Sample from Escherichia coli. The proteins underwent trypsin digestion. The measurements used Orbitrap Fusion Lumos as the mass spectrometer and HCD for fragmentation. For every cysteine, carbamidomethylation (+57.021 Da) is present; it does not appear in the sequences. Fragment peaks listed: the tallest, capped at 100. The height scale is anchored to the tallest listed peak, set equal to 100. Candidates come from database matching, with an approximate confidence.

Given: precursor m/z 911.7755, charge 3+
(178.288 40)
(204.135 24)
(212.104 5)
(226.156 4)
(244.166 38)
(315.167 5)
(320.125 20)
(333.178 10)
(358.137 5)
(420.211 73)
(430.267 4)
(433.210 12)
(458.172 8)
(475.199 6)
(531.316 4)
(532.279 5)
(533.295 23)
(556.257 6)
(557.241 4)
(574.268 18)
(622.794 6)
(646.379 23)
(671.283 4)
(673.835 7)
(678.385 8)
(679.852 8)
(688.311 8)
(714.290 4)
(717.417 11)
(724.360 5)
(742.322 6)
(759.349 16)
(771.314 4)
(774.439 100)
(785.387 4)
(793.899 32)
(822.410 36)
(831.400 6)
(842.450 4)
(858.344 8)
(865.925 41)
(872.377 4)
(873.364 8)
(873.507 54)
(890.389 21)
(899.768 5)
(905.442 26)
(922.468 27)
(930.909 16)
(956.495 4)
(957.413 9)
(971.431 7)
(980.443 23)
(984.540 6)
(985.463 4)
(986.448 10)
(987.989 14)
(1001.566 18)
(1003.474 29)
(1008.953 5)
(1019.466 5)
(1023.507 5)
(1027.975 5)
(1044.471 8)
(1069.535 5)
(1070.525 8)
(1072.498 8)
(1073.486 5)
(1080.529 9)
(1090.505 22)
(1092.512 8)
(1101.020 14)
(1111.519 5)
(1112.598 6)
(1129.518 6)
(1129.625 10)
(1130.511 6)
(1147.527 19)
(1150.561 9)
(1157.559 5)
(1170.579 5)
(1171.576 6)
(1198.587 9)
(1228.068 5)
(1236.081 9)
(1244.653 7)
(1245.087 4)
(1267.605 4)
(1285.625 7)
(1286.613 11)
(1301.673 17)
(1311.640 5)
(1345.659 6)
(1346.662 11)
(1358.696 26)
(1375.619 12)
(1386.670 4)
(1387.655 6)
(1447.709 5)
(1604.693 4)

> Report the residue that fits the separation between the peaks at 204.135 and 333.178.
Gap: 129.043 | Match: glutamate (E) | Residue mass: 129.043

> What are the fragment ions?
| m/z | ion |
|---|---|
| 204.135 | y2+ +GK |
| 333.178 | y3+ +E |
| 420.211 | y4+ +S |
| 533.295 | y5+ +I |
| 646.379 | y6+ +L |
| 717.417 | y7+ +A |
| 774.439 | y8+ +G |
| 873.507 | y9+ +V |
| 1001.566 | y10+ +Q |
| 1129.625 | y11+ +Q |
| 1244.653 | y12+ +D |
| 1301.673 | y13+ +G |
| 1358.696 | y14+ +G |
| 679.852 | y14++ |
| 793.899 | y16++ +PM |
| 822.410 | y17++ +G |
| 865.925 | y18++ +S |
| 922.468 | y19++ +L |
| 987.989 | y20++ +M |
| 1023.507 | y21++ +A |
| 1080.529 | y22++ +N |
| 475.199 | b5+ |
| 574.268 | b6+ +V |
| 688.311 | b7+ +N |
| 759.349 | b8+ +A |
| 890.389 | b9+ +M |
| 1003.474 | b10+ +L |
| 1090.505 | b11+ +S |
| 1147.527 | b12+ +G |
| 1375.619 | b14+ +PM |
| 1604.693 | b17+ +GGD |
| 315.167 | y3-H2O+ |
| 984.540 | y10-NH3+ |
| 1112.598 | y11-NH3+ |
| 785.387 | y16-NH3++ |
| 212.104 | b3-H2O+ |
| 458.172 | b5-NH3+ |
| 556.257 | b6-H2O+ |
| 557.241 | b6-NH3+ |
| 671.283 | b7-NH3+ |
| 742.322 | b8-NH3+ |
| 872.377 | b9-H2O+ |
| 873.364 | b9-NH3+ |
| 985.463 | b10-H2O+ |
| 986.448 | b10-NH3+ |
| 1072.498 | b11-H2O+ |
| 1073.486 | b11-NH3+ |
| 1129.518 | b12-H2O+ |
| 1130.511 | b12-NH3+ |
| 358.137 | internal GGDQ |

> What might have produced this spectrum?
ATGMNVNAMLSGPMGGDQQVGALISEGK
Chance of being right: 99%

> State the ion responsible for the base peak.
The peak at m/z 774.439 is the ion y8+, which here means the last 8 residues (GALISEGK), charge 1+.